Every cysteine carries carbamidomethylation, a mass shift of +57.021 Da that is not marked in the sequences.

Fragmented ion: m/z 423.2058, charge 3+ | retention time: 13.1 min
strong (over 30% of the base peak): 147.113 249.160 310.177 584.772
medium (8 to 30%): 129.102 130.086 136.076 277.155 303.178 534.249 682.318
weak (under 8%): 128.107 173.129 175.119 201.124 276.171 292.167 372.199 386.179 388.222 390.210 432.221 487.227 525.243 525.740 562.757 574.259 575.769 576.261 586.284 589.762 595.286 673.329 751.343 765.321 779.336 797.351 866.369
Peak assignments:
175.119 y1 +R
303.178 y2 +Q
432.221 y3 +E
595.286 y4 +Y
682.318 y5 +S
797.351 y6 +D
534.249 y8++ +NR
584.772 y9++ +T
201.124 b2 +VT
673.329 b6
779.336 y6-H2O
525.243 y8-H2O++
525.740 y8-NH3++
575.769 y9-H2O++
576.261 y9-NH3++
173.129 a2
372.199 TNR internal
386.179 NRD internal
487.227 TNRD internal
136.076 imm Y
Best match: VTNRDSYEQR, probability 0.99
Modifications: none
Chemical formula: C51H82N18O20
Precursor mass error: +0.2 ppm
Cleavages seen: 8 of 9
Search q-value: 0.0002
Species: Dicentrarchus labrax
Precursor neutral mass: 1266.596 Da
Stretches of unproven order: N3-R4

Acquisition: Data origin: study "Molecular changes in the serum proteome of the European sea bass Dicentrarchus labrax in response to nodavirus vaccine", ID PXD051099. The sample under study is from Dicentrarchus labrax. Conditions of this sample: material: blood serum. Proteins were proteolysed with trypsin. The spectra were recorded on Orbitrap Exploris 480.